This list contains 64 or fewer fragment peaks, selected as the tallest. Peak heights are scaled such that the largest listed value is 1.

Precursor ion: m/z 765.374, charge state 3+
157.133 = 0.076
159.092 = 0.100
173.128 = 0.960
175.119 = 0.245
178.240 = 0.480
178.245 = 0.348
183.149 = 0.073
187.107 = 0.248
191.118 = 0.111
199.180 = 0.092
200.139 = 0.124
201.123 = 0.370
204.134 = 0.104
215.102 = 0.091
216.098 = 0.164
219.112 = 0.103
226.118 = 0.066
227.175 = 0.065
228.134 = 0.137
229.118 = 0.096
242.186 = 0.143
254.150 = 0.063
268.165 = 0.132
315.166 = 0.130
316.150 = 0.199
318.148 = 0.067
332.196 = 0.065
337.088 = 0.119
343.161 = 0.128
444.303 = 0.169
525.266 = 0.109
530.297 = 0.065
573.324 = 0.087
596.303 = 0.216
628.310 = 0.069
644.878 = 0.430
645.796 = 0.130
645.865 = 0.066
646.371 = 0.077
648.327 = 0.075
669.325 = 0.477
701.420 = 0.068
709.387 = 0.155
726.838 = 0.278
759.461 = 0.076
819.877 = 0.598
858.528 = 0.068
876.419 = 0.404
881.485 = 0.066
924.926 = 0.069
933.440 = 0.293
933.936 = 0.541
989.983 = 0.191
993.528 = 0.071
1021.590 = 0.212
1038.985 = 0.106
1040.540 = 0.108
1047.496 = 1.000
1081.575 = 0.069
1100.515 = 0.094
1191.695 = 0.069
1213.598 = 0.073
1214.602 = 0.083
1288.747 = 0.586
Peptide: TVN[+0.9840]LNLWDTAGQEEYDRLR 0.85; or TVNLN[+0.9840]LWDTAGQEEYDRLR 0.10
The fragments leave the site open.
Elemental formula: C99H152N28O35
Calculated mass: 2293.0975 Da
Matched intensity: 56%
Backbone bonds with an ion: 9 of 18
Protein's organism: Homo sapiens
Measured neutral mass: 2293.100 Da
Residues the ladder does not order: T1-V2, T9-D16, R17-L18
Identified fragments (first sequence): immonium W = 159.092, a2 = 173.128, y1 = 175.119, internal VN[+0.9840]-CO = 187.107, internal LN-CO = 200.139, b2 = 201.123, internal VN[+0.9840] = 215.102, internal LN = 228.134, internal N[+0.9840]L = 229.118, b3 = 316.150, internal N[+0.9840]LN = 343.161, y3 = 444.303, b5-H2O = 525.266, y11^2+ = 669.325, y12^2+ = 726.838, y13^2+ = 819.877, y14^2+ = 876.419, y15-NH3^2+ = 924.926, y15^2+ = 933.440, y15^2+ M+1 = 933.936, y16^2+ = 989.983, y17-NH3^2+ = 1038.985, y17^2+ = 1047.496

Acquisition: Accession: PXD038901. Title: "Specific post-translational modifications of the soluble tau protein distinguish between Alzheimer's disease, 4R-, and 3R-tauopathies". Biological source: Homo sapiens. Sample conditions: material: post mortem brain cortex. Cleaved with trypsin. The mass spectrometer used was Orbitrap Fusion Lumos, with HCD as the fragmentation method.